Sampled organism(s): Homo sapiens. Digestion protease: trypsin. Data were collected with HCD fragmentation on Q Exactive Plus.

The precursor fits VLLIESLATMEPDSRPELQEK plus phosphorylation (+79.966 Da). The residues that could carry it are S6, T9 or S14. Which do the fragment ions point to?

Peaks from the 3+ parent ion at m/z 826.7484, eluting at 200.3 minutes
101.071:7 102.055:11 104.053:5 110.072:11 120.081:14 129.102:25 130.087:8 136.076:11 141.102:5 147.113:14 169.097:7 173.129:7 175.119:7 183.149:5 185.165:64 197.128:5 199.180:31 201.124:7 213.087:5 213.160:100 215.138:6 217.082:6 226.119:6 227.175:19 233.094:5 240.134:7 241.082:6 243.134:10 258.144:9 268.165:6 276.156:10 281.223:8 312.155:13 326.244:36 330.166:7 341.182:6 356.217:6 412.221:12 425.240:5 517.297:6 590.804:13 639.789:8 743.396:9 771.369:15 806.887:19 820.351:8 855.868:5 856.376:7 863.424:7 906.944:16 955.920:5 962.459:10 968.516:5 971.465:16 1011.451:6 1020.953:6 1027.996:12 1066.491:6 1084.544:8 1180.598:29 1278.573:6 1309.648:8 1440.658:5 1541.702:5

Looking at y10++ at 639.789, y8 at 1066.491 and y10 at 1278.573, the match is with S14, not with T9. Ion evidence (y10++ at 639.789, y13++ at 820.351 and y10 at 1278.573) fits S14, not S6. The modification sits at S14, so the peptide is VLLIESLATMEPDS(ph)RPELQEK.

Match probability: 0.99
Interpreted peaks: 213.16: b2 | 185.17: a2 | 326.24: b3 | 199.18: internal-LL-CO | 1180.60: y10-H3PO4 | 129.10: y1-H2O | 227.18: internal-LL | 806.89: y14-H3PO4++ | 971.47: y17-H3PO4++ | 906.94: y16-H3PO4++ | 771.37: y13-H3PO4++ | 147.11: y1 | 590.80: y10-H3PO4++ | 312.16: internal-IES-H2O | 1028.00: y18-H3PO4++ | 102.06: immonium E | 243.13: internal-IE | 276.16: y2 | 743.40: y6 | 258.14: y2-H2O | 639.79: y10++ | 1084.54: y19-H3PO4++ | 820.35: y13++ | 130.09: y1-NH3 | 1309.65: y11-H3PO4 | 101.07: immonium Q | 173.13: internal-SL-CO | 330.17: internal-IES | 201.12: internal-SL | 863.42: y15-H3PO4++ | 856.38: y14++ 13C | 517.30: y4 | 1278.57: y10 | 215.14: internal-IE-CO | 1066.49: y8 | 1011.45: y17-H2O++ | 217.08: internal-ES | 356.22: internal-LIE | 104.05: immonium M | 855.87: y14++ | 213.09: internal-PD | 968.52: y8-H3PO4 | 233.09: internal-TM